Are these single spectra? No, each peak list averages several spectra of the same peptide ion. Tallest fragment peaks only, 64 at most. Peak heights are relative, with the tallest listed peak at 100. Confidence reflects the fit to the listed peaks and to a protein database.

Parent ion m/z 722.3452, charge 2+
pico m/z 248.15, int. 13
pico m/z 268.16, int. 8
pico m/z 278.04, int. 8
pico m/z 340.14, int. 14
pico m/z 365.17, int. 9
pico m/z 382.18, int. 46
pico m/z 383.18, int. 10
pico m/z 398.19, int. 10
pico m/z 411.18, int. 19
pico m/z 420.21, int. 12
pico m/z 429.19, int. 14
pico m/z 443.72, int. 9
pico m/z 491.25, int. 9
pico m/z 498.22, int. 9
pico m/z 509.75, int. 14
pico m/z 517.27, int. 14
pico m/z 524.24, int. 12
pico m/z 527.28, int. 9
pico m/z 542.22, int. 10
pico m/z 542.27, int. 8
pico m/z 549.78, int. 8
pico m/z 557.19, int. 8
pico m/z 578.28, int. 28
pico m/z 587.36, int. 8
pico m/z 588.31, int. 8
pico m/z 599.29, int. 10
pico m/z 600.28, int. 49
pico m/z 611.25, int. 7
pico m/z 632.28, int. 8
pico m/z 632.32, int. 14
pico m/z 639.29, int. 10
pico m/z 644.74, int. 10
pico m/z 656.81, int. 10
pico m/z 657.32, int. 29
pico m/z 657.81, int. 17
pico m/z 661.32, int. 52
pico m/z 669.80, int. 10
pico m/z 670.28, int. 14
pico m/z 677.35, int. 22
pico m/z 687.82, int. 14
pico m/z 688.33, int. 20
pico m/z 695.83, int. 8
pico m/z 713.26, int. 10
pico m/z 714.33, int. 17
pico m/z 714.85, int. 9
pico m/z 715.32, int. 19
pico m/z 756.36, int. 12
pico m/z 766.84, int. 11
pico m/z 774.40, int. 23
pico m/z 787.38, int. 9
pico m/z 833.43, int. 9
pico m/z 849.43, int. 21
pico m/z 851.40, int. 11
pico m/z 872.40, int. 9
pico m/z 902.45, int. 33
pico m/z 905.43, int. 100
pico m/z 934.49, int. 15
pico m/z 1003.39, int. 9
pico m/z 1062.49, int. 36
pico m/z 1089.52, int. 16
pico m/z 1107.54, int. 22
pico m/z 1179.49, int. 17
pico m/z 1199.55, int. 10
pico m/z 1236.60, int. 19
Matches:
* MLHC[+57.0215]GAISGNIDR - 0.99
Mods: carbamidomethylation on C4; Molecular formula: C58H98N20O19S2; Theoretical neutral mass: 1442.6759 Da; Explained intensity: 31%; Cleavages seen: 7 of 12; Order not fixed by the main ion series: G5-A6, S8-G9, N10-R13
Peak identities:
pico m/z 248.15, int. 13 unassigned
pico m/z 268.16, int. 8 unassigned
pico m/z 278.04, int. 8 unassigned
pico m/z 340.14, int. 14 unassigned
pico m/z 365.17, int. 9 unassigned
pico m/z 382.18, int. 46 b3
pico m/z 383.18, int. 10 b7-H2O²⁺
pico m/z 398.19, int. 10 unassigned
pico m/z 411.18, int. 19 int(LHC[+57.0215])
pico m/z 420.21, int. 12 unassigned
pico m/z 429.19, int. 14 unassigned
pico m/z 443.72, int. 9 unassigned
pico m/z 491.25, int. 9 unassigned
pico m/z 498.22, int. 9 unassigned
pico m/z 509.75, int. 14 unassigned
pico m/z 517.27, int. 14 y4
pico m/z 524.24, int. 12 unassigned
pico m/z 527.28, int. 9 unassigned
pico m/z 542.22, int. 10 b4
pico m/z 542.27, int. 8 unassigned
pico m/z 549.78, int. 8 unassigned
pico m/z 557.19, int. 8 unassigned
pico m/z 578.28, int. 28 unassigned
pico m/z 587.36, int. 8 unassigned
pico m/z 588.31, int. 8 unassigned
pico m/z 599.29, int. 10 unassigned
pico m/z 600.28, int. 49 y11²⁺
pico m/z 611.25, int. 7 unassigned
pico m/z 632.28, int. 8 unassigned
pico m/z 632.32, int. 14 unassigned
pico m/z 639.29, int. 10 unassigned
pico m/z 644.74, int. 10 unassigned
pico m/z 656.81, int. 10 y12²⁺
pico m/z 657.32, int. 29 unassigned
pico m/z 657.81, int. 17 unassigned
pico m/z 661.32, int. 52 y6
pico m/z 669.80, int. 10 unassigned
pico m/z 670.28, int. 14 b6
pico m/z 677.35, int. 22 unassigned
pico m/z 687.82, int. 14 unassigned
pico m/z 688.33, int. 20 unassigned
pico m/z 695.83, int. 8 unassigned
pico m/z 713.26, int. 10 unassigned
pico m/z 714.33, int. 17 unassigned
pico m/z 714.85, int. 9 unassigned
pico m/z 715.32, int. 19 unassigned
pico m/z 756.36, int. 12 unassigned
pico m/z 766.84, int. 11 unassigned
pico m/z 774.40, int. 23 y7
pico m/z 787.38, int. 9 unassigned
pico m/z 833.43, int. 9 unassigned
pico m/z 849.43, int. 21 unassigned
pico m/z 851.40, int. 11 unassigned
pico m/z 872.40, int. 9 unassigned
pico m/z 902.45, int. 33 y9
pico m/z 905.43, int. 100 unassigned
pico m/z 934.49, int. 15 unassigned
pico m/z 1003.39, int. 9 unassigned
pico m/z 1062.49, int. 36 y10
pico m/z 1089.52, int. 16 unassigned
pico m/z 1107.54, int. 22 unassigned
pico m/z 1179.49, int. 17 unassigned
pico m/z 1199.55, int. 10 y11
pico m/z 1236.60, int. 19 unassigned

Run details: Source organism: Zea mays. Tandem mass spectra were obtained by CID.